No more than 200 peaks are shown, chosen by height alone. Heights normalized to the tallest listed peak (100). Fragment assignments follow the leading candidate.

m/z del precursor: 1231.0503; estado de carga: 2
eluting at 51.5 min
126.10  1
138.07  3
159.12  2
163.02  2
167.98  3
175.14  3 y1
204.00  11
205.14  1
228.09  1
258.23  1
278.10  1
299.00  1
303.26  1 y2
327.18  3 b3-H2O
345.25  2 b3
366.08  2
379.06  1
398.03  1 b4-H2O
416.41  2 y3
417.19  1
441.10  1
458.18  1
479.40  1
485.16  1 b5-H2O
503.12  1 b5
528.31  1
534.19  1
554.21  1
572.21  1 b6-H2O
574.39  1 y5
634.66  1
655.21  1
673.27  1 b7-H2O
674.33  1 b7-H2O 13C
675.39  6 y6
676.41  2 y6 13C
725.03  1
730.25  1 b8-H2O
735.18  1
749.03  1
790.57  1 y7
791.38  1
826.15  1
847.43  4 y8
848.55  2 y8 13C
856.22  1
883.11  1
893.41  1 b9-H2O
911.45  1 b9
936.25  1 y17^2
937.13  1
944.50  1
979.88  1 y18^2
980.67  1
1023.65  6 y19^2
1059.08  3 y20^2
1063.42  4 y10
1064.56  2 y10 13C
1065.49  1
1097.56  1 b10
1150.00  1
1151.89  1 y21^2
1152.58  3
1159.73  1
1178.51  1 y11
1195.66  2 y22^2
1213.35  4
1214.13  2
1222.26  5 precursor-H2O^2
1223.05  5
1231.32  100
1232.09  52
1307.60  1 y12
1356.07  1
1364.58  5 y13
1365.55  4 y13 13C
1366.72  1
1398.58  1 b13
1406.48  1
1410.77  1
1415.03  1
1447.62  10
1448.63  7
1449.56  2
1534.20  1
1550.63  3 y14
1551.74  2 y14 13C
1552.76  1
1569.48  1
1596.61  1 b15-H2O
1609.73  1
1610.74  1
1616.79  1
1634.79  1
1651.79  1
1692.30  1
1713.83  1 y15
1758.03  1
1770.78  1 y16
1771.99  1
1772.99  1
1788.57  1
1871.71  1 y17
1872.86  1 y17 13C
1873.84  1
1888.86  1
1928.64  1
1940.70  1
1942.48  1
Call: ASWASSTGYWGEDSEGDTGTIKR, confident, 99%
Formula: C105H153N29O40
Monoisotopic mass: 2460.0830 Da
Error: +1.3 ppm
Intensity explained: 24%
Bond coverage: 20 of 22
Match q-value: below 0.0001
Protein's organism: Mus musculus
Order not fixed by the main ion series: S14-E15, G19-T20

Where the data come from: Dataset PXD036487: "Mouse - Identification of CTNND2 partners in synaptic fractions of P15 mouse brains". The sample was obtained from Mus musculus. The sample: strain: Swiss; material: brain synaptic membrane fraction; time: postnatal day 15. Proteins were digested with trypsin. The peptide ions were fragmented by HCD; the mass spectrometer was Orbitrap Fusion. The fragment scans are low resolution (about ±0.5 m/z).